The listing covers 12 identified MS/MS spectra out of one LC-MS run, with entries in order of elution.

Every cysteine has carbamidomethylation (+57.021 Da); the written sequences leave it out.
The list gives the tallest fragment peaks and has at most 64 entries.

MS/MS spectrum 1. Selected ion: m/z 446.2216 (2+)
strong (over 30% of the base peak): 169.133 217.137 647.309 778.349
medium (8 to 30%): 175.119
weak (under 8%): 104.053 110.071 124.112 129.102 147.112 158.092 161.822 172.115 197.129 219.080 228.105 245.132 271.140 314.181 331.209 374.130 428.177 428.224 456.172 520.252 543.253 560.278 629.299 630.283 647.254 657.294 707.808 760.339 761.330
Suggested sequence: LMSDNGVR
P(correct): 99%
Matched intensity: 71%
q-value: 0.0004
Neutral mass: 890.429 Da
Fragment matches: imm M = 104.053 | y1-NH3 = 158.092 | y1 = 175.119 | a2 = 217.137 | int. MS = 219.080 | b2 = 245.132 | int. NGV = 271.140 | y3-NH3 = 314.181 | y3 = 331.209 | int. SDNG = 374.130 | y4-NH3 = 428.224 | y5-NH3 = 543.253 | y5 = 560.278 | y6-H2O = 629.299 | y6-NH3 = 630.283 | y6 = 647.309 | y7-H2O = 760.339 | y7-NH3 = 761.330 | y7 = 778.349

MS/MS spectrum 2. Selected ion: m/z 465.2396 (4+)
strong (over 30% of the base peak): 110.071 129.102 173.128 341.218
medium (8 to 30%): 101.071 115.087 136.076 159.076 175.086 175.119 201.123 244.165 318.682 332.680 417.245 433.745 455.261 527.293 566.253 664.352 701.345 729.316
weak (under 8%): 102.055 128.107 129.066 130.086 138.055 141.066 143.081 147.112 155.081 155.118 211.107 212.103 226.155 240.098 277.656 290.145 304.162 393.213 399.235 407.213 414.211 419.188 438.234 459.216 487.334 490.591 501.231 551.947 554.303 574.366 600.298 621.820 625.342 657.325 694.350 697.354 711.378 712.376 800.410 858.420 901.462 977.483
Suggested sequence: TVTVKEDQVM[+15.9949]QQNPPK
P(correct): 99%
Matched intensity: 44%
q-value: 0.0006
Neutral mass: 1856.929 Da
Fragment matches: imm Q = 101.071 | imm E = 102.055 | y1-H2O = 129.102 | y1-NH3 = 130.086 | y1 = 147.112 | a2 = 173.128 | b2 = 201.123 | y2-H2O = 226.155 | y2 = 244.165 | y3 = 341.218 | y4-NH3 = 438.234 | y4 = 455.261 | int. KEDQ = 501.231 | y6-NH3 = 694.350 | y6 = 711.378 | y7 = 858.420 | b8 = 901.462
Probable second peptide in the scan: RIEQHYFEDR/3 at m/z 464.89, with y1 = 175.119 | y2 = 290.145 | b3 = 399.235 | y3 = 419.188 | b4 = 527.293 | y4 = 566.253 | b5 = 664.352 | y5 = 729.316

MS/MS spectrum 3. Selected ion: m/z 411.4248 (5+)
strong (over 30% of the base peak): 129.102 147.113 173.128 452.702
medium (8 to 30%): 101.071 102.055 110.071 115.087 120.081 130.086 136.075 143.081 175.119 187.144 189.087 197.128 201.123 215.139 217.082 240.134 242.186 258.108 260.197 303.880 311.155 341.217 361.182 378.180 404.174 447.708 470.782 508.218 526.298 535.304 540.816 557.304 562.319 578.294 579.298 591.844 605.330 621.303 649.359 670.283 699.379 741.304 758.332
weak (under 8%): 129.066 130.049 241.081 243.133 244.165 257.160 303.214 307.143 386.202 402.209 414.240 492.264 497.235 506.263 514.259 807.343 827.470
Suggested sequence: IKQEQEDLELKHNSTLK
P(correct): 99%
Matched intensity: 39%
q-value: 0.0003
Neutral mass: 2052.088 Da
Fragment matches: imm Q = 101.071 | imm E = 102.055 | imm H = 110.071 | y1-H2O = 129.102 | y1-NH3 = 130.086 | y1 = 147.113 | b2 = 242.186 | y2 = 260.197 | int. KQE = 386.202 | y7++ = 414.240 | y8++ = 470.782 | int. KQEQ = 514.259 | y9-H2O++ = 526.298 | y9++ = 535.304 | y5 = 562.319 | y10++ = 591.844 | y11++ = 649.359 | y6 = 699.379 | y7 = 827.470

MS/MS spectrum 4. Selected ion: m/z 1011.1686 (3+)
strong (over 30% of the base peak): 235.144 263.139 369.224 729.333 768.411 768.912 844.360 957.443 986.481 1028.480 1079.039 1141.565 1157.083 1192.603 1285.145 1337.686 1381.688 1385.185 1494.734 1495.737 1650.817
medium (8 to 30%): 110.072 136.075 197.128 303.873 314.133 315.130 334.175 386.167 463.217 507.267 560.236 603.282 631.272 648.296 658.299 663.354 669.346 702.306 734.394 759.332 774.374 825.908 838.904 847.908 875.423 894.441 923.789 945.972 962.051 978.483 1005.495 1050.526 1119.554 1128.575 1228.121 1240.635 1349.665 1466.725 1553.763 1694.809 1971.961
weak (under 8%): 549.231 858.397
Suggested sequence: VYAENAAGVGKPSHPSEPVLAIDACEPPR
P(correct): 99%
Matched intensity: 79%
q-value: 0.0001
Neutral mass: 3030.484 Da
Fragment matches: imm H = 110.072 | imm Y = 136.075 | int. PV = 197.128 | a2 = 235.144 | b2 = 263.139 | int. PSE = 314.133 | int. AEN = 315.130 | b3 = 334.175 | y3 = 369.224 | int. AENA = 386.167 | b4 = 463.217 | b5-NH3 = 560.236 | b6-NH3 = 631.272 | b6 = 648.296 | y5 = 658.299 | y12++ = 669.346 | b7-NH3 = 702.306 | y6 = 729.333 | b8-NH3 = 759.332 | y15++ = 825.908 | b17-H2O++ = 838.904 | y7 = 844.360 | b17++ = 847.908 | b9-NH3 = 858.397 | b9 = 875.423 | y16++ = 894.441 | y27+++ = 923.789 | b19++ = 945.972 | y8 = 957.443 | y18++ = 986.481 | prec-NH3+++ = 1005.495 | y9 = 1028.480 | y19++ = 1050.526 | y20++ = 1079.039 | y21++ = 1128.575 | y10 = 1141.565 | y22++ = 1157.083 | y23++ = 1192.603 | y24++ = 1228.121 | y11 = 1240.635 | y25++ = 1285.145 | y12 = 1337.686 | y26++ = 1349.665 | b14 = 1381.688 | y27++ = 1385.185 | y13 = 1466.725 | y14 = 1553.763 | y15 = 1650.817 | b17 = 1694.809 | y18 = 1971.961

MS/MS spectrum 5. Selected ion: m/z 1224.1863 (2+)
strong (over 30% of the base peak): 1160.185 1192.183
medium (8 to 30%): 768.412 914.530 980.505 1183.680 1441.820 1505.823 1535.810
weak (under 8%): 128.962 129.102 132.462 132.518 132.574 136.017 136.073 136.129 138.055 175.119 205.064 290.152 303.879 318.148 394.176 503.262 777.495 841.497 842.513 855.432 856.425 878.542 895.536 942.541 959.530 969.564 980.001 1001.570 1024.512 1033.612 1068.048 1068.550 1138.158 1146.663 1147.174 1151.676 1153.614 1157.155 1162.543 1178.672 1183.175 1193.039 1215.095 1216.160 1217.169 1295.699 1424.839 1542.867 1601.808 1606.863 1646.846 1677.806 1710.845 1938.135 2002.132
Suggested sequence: M[+15.9949]GLKGPLKTPIAAGHPSM[+15.9949]NLLLR
P(correct): 90%
Matched intensity: 48%
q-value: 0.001
Neutral mass: 2446.358 Da
Fragment matches: y1 = 175.119 | b2 = 205.064 | a3 = 290.152 | b3 = 318.148 | b5 = 503.262 | b8-CH4SO = 777.495 | b8 = 841.497 | b9-CH4SO = 878.542 | y8-CH4SO = 895.536 | b9 = 942.541 | y8 = 959.530 | y19-CH4SO++ = 969.564 | y19++ = 1001.570 | y10 = 1153.614 | prec-CH4SO++ = 1192.183 | y12 = 1295.699 | b15-CH4SO = 1424.839 | y14-CH4SO = 1441.820 | y14 = 1505.823 | y15-CH4SO = 1542.867 | y15 = 1606.863 | y19-CH4SO = 1938.135 | y19 = 2002.132

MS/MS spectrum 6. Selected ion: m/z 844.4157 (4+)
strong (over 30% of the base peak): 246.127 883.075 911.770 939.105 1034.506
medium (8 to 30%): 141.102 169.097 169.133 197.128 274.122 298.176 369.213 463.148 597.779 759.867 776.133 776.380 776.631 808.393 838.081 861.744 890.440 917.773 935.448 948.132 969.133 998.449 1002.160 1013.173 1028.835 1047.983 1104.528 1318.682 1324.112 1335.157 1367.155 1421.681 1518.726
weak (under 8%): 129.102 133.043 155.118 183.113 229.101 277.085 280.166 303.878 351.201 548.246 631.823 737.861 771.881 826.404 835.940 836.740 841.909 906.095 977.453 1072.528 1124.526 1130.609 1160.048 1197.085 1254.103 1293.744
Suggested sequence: CLPVTAPENGKIVSSAM[+15.9949]EPDREYHFGQAVR
P(correct): 90%
Matched intensity: 51%
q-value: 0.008
Neutral mass: 3373.634 Da
Fragment matches: a1 = 133.043 | int. AP-CO = 141.102 | int. AP = 169.097 | int. PV-CO = 169.133 | int. PV = 197.128 | a2 = 246.127 | b2 = 274.122 | int. M[+15.9949]E = 277.085 | int. PVT-H2O = 280.166 | int. PVT = 298.176 | int. PVTA = 369.213 | y10++ = 631.823 | y12++ = 737.861 | y28++++ = 776.133 | y28++++ 13C = 776.380 | y28++++ 13C2 = 776.631 | y24+++ = 911.770 | y25+++ = 935.448 | y26+++ = 969.133 | y17++ = 998.449 | y27+++ = 1002.160 | y18++ = 1047.983 | y19-CH4SO++ = 1072.528 | y19++ = 1104.528 | y21++ = 1197.085 | y22++ = 1254.103 | y24-CH4SO++ = 1335.157 | y24++ = 1367.155

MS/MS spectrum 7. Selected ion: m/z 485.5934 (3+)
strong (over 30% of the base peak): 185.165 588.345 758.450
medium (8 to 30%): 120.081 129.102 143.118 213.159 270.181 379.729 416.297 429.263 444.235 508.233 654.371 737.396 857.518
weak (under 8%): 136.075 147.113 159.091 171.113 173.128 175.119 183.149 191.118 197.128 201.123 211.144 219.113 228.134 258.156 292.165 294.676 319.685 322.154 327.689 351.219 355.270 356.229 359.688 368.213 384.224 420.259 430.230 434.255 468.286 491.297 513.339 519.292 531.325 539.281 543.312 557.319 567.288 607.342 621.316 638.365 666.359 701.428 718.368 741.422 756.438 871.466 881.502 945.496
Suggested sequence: AFYKGVAPLWM[+15.9949]R
P(correct): 99%
Matched intensity: 27%
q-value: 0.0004
Neutral mass: 1453.758 Da
Fragment matches: imm F = 120.081 | imm Y = 136.075 | imm W = 159.091 | y1 = 175.119 | a2 = 191.118 | b2 = 219.113 | y2-CH4SO = 258.156 | y2 = 322.154 | y5-CH4SO++ = 327.689 | y5++ = 359.688 | y3-CH4SO = 444.235 | y3 = 508.233 | y4-CH4SO = 557.319 | b5 = 567.288 | y4 = 621.316 | a6 = 638.365 | y5-CH4SO = 654.371 | b6 = 666.359 | y5 = 718.368 | b7 = 737.396 | y8-CH4SO = 881.502 | y8 = 945.496

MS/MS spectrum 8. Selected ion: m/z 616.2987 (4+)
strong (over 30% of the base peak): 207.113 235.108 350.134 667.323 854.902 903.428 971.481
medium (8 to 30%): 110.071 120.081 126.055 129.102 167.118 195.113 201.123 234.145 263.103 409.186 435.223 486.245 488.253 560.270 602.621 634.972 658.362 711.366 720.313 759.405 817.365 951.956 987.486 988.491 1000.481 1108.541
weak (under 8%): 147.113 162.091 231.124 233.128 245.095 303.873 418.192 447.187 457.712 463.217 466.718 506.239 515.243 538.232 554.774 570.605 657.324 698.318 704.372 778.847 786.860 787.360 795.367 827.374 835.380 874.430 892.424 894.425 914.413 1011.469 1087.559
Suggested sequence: SFDIPPPPMDEKHPYYNSISK
P(correct): 99%
Matched intensity: 75%
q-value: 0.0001
Neutral mass: 2461.166 Da
Fragment matches: imm H = 110.071 | imm F = 120.081 | y1-H2O = 129.102 | y1 = 147.113 | int. PP-CO = 167.118 | int. PP = 195.113 | int. SI = 201.123 | a2 = 207.113 | y2 = 234.145 | b2 = 235.108 | int. FD = 263.103 | b3 = 350.134 | a4 = 435.223 | b4 = 463.217 | y8++ = 486.245 | int. PYYN = 538.232 | y9++ = 554.774 | b5 = 560.270 | y15+++ = 602.621 | y16+++ = 634.972 | b6 = 657.324 | y17+++ = 667.323 | int. PPMDEK = 698.318 | y6 = 711.366 | y14++ = 854.902 | y7 = 874.430 | y15-H2O++ = 894.425 | y15++ = 903.428 | y16++ = 951.956 | y8 = 971.481 | y17++ = 1000.481 | y9 = 1108.541
Probable second peptide in the scan: AGEPVHIPADVTGLPM[+15.9949]PK/3 at m/z 615.66, with y4 = 488.253 | y6 = 658.362 | b7 = 704.372 | y7 = 759.405 | b10 = 987.486

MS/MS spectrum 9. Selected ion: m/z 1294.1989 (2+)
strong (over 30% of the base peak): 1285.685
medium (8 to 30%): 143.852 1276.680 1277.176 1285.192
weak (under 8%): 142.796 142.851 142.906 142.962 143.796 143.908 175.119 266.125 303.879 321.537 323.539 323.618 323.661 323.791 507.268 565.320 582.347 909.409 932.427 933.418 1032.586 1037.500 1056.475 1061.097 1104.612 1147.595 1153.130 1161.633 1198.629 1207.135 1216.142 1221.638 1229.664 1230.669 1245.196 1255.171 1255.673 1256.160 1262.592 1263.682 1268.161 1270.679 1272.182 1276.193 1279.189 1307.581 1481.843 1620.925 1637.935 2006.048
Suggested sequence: QHNSGPNSKPVVSFIAGLTAPPGRR
P(correct): 90%
Matched intensity: 62%
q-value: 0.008
Neutral mass: 2586.383 Da
Fragment matches: y1 = 175.119 | b2 = 266.125 | y5-NH3 = 565.320 | y5 = 582.347 | b9-H2O = 932.427 | b9-NH3 = 933.418 | y20++ = 1032.586 | y21++ = 1061.097 | y22++ = 1104.612 | y23-NH3++ = 1153.130 | y23++ = 1161.633 | b24-NH3++ = 1198.629 | b24++ = 1207.135 | y24-NH3++ = 1221.638 | prec-H2O++ = 1285.192 | prec-NH3++ = 1285.685 | y16-NH3 = 1620.925 | y16 = 1637.935 | b20 = 2006.048

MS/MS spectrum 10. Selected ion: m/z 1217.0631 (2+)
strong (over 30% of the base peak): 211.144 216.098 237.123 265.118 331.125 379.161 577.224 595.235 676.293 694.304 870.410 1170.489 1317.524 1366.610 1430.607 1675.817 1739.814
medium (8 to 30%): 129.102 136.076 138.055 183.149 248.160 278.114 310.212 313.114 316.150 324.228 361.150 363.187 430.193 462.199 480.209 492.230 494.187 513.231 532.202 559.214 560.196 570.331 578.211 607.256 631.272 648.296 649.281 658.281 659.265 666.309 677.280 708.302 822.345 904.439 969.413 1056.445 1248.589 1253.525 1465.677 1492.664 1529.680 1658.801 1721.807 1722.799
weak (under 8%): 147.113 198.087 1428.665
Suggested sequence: TYNTDVPLVLM[+15.9949]NSFNTDEDTK
P(correct): 99%
Matched intensity: 89%
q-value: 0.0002
Neutral mass: 2432.112 Da
Fragment matches: y1-H2O = 129.102 | imm Y = 136.076 | y1 = 147.113 | int. PL-CO = 183.149 | int. NT-H2O = 198.087 | int. PL = 211.144 | int. NT = 216.098 | a2 = 237.123 | y2 = 248.160 | b2 = 265.118 | int. YN = 278.114 | int. VPL = 310.212 | int. NTD-H2O = 313.114 | int. TDV = 316.150 | int. NTD = 331.125 | b3-H2O = 361.150 | y3 = 363.187 | b3 = 379.161 | int. NTDV = 430.193 | b4-H2O = 462.199 | b4 = 480.209 | y4 = 492.230 | int. YNTD = 494.187 | int. PLVLM[+15.9949] = 570.331 | b5-H2O = 577.224 | b5-NH3 = 578.211 | b5 = 595.235 | y5 = 607.256 | y11++ = 659.265 | a6 = 666.309 | b6-H2O = 676.293 | b6-NH3 = 677.280 | b6 = 694.304 | y6 = 708.302 | y7 = 822.345 | y15++ = 870.410 | b8 = 904.439 | y8 = 969.413 | y9 = 1056.445 | y10 = 1170.489 | y11-CH4SO = 1253.525 | y11 = 1317.524 | y12-CH4SO = 1366.610 | y12 = 1430.607 | y13-CH4SO = 1465.677 | y13 = 1529.680 | y15-CH4SO = 1675.817 | y15-H2O = 1721.807 | y15-NH3 = 1722.799 | y15 = 1739.814

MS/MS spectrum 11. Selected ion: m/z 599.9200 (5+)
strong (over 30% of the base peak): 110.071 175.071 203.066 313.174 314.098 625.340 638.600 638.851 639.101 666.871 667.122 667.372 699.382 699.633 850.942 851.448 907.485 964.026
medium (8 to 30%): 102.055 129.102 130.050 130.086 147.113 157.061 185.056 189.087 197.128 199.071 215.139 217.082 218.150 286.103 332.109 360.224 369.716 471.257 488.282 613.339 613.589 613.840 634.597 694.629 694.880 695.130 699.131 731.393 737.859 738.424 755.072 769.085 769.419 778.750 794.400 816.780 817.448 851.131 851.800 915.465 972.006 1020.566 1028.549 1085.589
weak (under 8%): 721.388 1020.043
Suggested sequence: DSEITSTRDELLSARDEILLLHQAAAK
P(correct): 90%
Matched intensity: 33%
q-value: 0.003
Neutral mass: 2994.564 Da
Fragment matches: imm E = 102.055 | imm H = 110.071 | y1-H2O = 129.102 | y1-NH3 = 130.086 | y1 = 147.113 | a2 = 175.071 | b2-H2O = 185.056 | b2 = 203.066 | y2 = 218.150 | y6++ = 313.174 | b3-H2O = 314.098 | b3 = 332.109 | y4 = 360.224 | y7++ = 369.716 | y5-NH3 = 471.257 | y5 = 488.282 | y6 = 625.340 | y7 = 738.424 | y22+++ = 817.448 | y23+++ = 851.131

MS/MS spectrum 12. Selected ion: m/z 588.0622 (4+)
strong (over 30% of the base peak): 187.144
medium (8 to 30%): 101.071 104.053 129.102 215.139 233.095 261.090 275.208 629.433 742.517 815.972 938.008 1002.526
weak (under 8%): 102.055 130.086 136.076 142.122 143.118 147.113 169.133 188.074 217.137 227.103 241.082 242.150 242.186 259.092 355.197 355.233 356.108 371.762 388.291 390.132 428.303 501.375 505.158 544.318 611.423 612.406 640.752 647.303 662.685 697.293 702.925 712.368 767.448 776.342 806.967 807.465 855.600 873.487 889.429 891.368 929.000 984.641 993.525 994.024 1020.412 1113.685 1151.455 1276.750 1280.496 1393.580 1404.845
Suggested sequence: TLMEEDPEKYEELLQLIKK
P(correct): 99%
Matched intensity: 89%
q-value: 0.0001
Neutral mass: 2348.220 Da
Fragment matches: imm Q = 101.071 | imm E = 102.055 | imm M = 104.053 | y1-H2O = 129.102 | y1-NH3 = 130.086 | imm Y = 136.076 | y1 = 147.113 | a2 = 187.144 | b2 = 215.139 | int. PE = 227.103 | int. ME-CO = 233.095 | int. EE-H2O = 241.082 | int. LQ = 242.150 | int. IK = 242.186 | int. EE = 259.092 | int. ME = 261.090 | y2 = 275.208 | int. PEK = 355.197 | int. LLQ = 355.233 | y6++ = 371.762 | y3 = 388.291 | int. MEE = 390.132 | y7++ = 428.303 | y4 = 501.375 | int. MEED = 505.158 | y13+++ = 544.318 | y5-NH3 = 612.406 | y5 = 629.433 | int. PEKYE = 647.303 | y11++ = 702.925 | y17+++ = 712.368 | y6 = 742.517 | y12++ = 767.448 | int. PEKYEE = 776.342 | y13-H2O++ = 806.967 | y13-NH3++ = 807.465 | y13++ = 815.972 | y7 = 855.600 | y14++ = 873.487 | y15-H2O++ = 929.000 | y15++ = 938.008 | y8 = 984.641 | y16-H2O++ = 993.525 | y16-NH3++ = 994.024 | y16++ = 1002.526 | y9 = 1113.685 | y10 = 1276.750 | y11 = 1404.845

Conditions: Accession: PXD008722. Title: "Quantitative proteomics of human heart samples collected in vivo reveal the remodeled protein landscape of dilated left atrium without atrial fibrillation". The sample analysed here came from Homo sapiens. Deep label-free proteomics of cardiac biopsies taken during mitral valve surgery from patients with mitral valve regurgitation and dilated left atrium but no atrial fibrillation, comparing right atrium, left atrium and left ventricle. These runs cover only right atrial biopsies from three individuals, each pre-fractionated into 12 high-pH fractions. Sample conditions: material: right atrium biopsy; clinical group: mitral valve regurgitation; fraction: 8. Peptides were generated by digestion with trypsin. Acquisition: HCD on Q Exactive.